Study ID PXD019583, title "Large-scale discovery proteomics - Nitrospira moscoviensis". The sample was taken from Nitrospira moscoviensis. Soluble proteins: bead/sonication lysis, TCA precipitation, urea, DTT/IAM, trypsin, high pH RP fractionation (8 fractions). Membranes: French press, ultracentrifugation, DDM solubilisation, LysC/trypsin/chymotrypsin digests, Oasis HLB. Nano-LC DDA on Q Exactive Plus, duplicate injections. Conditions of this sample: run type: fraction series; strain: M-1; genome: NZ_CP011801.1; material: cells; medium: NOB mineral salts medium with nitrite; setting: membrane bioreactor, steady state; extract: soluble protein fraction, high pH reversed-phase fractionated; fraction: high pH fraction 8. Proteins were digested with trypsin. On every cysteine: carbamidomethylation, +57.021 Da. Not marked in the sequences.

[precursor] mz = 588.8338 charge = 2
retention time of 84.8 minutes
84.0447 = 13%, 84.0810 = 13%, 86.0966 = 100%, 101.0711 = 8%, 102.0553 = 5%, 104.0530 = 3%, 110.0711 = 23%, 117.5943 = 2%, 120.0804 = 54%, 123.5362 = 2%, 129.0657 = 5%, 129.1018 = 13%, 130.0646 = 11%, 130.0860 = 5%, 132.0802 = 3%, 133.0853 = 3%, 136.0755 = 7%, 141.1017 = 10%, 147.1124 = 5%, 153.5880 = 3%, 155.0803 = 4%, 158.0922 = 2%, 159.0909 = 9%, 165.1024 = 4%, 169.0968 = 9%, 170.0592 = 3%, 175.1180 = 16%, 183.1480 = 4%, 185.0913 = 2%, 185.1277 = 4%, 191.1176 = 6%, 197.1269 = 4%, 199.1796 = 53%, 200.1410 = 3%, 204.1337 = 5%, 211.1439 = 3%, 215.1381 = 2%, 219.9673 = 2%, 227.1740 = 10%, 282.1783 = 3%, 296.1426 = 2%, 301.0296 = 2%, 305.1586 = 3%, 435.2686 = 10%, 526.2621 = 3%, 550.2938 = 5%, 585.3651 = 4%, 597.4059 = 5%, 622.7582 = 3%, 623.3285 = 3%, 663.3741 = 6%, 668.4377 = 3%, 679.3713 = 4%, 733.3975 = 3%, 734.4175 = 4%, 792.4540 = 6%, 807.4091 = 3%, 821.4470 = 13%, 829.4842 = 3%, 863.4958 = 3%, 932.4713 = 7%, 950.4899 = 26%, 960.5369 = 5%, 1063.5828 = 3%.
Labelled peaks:
y1 +R	175.1180
y3 +LF	435.2686
y4 +D	550.2938
y5 +L	663.3741
y6 +A	734.4175
y7 +S	821.4470
y8 +E	950.4899
b2 +LI	227.1740
y1-17	158.0922
y2-17	305.1586
y8-18	932.4713
a2	199.1796
AL internal	185.1277
immonium E-18	84.0447
immonium L/I	86.0966
immonium E	102.0553
immonium F	120.0804
Proposed peptide: LIESALDLFR (confidence 99%)
Mods: none | Chemical formula: C54H89N13O16 | Calculated monoisotopic mass: 1175.6550 Da | Mass error: -1.7 ppm | Cleavages seen: 7 of 9 | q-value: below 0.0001 | From protein: ATP phosphoribosyltransferase (hisG, A0A0K2G8S0) | Protein positions: 15-24 | Neutral mass: 1175.653 Da | Order not shown by the fragments: L8-F9